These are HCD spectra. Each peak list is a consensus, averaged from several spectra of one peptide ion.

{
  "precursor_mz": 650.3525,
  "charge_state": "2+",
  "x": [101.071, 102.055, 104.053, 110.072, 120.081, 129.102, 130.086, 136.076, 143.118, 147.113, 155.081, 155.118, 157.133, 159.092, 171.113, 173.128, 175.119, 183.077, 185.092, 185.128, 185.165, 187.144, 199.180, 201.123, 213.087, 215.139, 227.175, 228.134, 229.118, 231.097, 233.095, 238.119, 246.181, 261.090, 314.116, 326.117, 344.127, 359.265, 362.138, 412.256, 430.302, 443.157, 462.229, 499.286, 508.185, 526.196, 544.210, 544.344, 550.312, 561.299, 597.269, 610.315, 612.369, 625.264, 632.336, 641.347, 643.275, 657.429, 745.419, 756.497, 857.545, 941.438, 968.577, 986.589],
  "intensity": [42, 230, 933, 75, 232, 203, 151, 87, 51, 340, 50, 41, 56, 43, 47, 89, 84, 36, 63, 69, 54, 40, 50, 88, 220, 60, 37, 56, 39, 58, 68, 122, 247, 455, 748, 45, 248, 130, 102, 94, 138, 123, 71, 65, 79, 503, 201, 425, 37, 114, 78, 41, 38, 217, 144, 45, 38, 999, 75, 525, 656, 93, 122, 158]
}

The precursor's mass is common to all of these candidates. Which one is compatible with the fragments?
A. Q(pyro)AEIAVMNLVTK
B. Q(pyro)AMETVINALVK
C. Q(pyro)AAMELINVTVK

(B)

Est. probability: 0.99
Fragment assignments:
m/z 102.055: imm E
m/z 104.053: imm M
m/z 129.102: y1-H2O
m/z 130.086: y1-NH3
m/z 147.113: y1
m/z 155.081: a2
m/z 157.133: internal-AL-CO
m/z 173.128: internal-TV-CO
m/z 183.077: b2
m/z 185.128: internal-AL
m/z 201.123: internal-TV
m/z 213.087: internal-ET-H2O
m/z 228.134: internal-IN
m/z 231.097: internal-ET
m/z 233.095: internal-ME-CO
m/z 246.181: y2
m/z 261.090: internal-ME
m/z 314.116: b3
m/z 344.127: internal-MET-H2O
m/z 359.265: y3
m/z 362.138: internal-MET
m/z 412.256: internal-INAL
m/z 430.302: y4
m/z 443.157: b4
m/z 526.196: b5-H2O
m/z 544.210: b5
m/z 544.344: y5
m/z 550.312: y10-H2O++
m/z 625.264: b6-H2O
m/z 641.347: p-H2O++
m/z 643.275: b6
m/z 657.429: y6
m/z 756.497: y7
m/z 857.545: y8
m/z 941.438: b9
m/z 968.577: y9-H2O
m/z 986.589: y9